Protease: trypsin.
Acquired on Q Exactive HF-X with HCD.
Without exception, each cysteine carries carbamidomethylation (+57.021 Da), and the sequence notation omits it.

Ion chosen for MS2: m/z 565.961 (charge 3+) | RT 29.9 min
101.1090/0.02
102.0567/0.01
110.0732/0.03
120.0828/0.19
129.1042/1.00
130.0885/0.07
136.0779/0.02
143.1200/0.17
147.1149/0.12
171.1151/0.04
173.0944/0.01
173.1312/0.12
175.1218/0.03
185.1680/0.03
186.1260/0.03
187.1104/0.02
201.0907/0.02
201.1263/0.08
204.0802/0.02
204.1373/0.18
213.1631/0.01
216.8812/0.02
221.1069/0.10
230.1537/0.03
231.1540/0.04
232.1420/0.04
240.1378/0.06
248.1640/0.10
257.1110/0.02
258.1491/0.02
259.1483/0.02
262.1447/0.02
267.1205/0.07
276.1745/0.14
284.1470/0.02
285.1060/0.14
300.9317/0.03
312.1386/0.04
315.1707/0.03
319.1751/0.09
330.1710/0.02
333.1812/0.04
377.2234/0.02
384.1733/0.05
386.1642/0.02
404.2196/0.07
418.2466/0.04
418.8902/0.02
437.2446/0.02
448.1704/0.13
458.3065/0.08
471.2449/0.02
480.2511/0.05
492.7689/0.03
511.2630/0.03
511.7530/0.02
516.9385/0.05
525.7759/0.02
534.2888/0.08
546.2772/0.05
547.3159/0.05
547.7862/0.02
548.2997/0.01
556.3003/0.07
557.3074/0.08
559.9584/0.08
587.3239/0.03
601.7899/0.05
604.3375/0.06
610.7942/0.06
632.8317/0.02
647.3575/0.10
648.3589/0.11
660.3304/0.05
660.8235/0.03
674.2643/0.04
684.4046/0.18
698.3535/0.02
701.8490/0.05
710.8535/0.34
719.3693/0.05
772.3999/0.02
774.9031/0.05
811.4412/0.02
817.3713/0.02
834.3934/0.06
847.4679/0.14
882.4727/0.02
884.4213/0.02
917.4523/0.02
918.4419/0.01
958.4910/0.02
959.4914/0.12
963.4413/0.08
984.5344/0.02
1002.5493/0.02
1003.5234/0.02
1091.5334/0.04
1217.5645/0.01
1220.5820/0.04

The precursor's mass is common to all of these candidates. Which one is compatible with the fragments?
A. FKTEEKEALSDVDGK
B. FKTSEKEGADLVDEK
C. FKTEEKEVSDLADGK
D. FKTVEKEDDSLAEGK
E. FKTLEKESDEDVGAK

FKTVEKEDDSLAEGK, choice D.

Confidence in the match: 99%
Peak identities:
101.1090	immonium K
102.0567	immonium E
120.0828	immonium F
129.1042	y1-H2O
130.0885	y1-NH3
147.1149	y1
186.1260	y2-H2O
187.1104	y2-NH3
204.1373	y2
259.1483	b2-NH3
276.1745	b2
315.1707	y3-H2O
330.1710	internal-TVE
333.1812	y3
377.2234	b3
404.2196	y4
480.2511	b8-H2O^2+
516.9385	y14^3+
546.2772	y10^2+
559.9584	precursor-H2O^3+
587.3239	b5-H2O
601.7899	y11-H2O^2+
604.3375	y6
610.7942	y11^2+
660.3304	y12^2+
701.8490	y13-H2O^2+
710.8535	y13^2+
719.3693	y7
774.9031	y14^2+
817.3713	y8-NH3
834.3934	y8
959.4914	b8-H2O
963.4413	y9
1091.5334	y10
1220.5820	y11
Apparently also in the isolation window: M(+15.99)HYPEPITK (2+, m/z 566.29): y2 248.1640, b2 285.1060, b3 448.1704, y4 458.3065, y6 684.4046, y7 847.4679, y8 984.5344